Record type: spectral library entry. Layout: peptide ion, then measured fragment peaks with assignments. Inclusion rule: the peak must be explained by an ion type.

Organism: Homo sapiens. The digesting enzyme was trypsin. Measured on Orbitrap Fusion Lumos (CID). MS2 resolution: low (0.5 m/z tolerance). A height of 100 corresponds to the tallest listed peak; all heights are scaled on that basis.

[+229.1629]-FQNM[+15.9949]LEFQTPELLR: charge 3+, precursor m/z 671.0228
(383.74) 41 (b4 2+), (477.29) 8 (a2), (493.42) 34 (y8-H2O 2+), (502.30) 14 (y8 2+), (504.83) 92 (b6 2+), (557.92) 11 (y9-H2O 2+),
(578.36) 31 (b7 2+), (619.45) 11 (b3), (627.44) 80 (y5), (628.34) 9 (y5 iso1), (642.42) 13 (b8 2+), (683.99) 25 (b9-H2O 2+),
(693.03) 100 (b9 2+), (728.48) 56 (y6), (766.43) 32 (b4), (838.57) 19 (y7-H2O), (856.62) 23 (y7), (879.53) 15 (b5),
(909.97) 11 (b13-H2O 2+), (919.04) 25 (b13 2+), (985.64) 30 (y8-H2O), (986.57) 11 (y8-H2O iso1), (1003.74) 29 (y8), (1008.59) 61 (b6),
(1114.62) 8 (y9-H2O), (1155.65) 9 (b7)
Assignment confidence: 0.99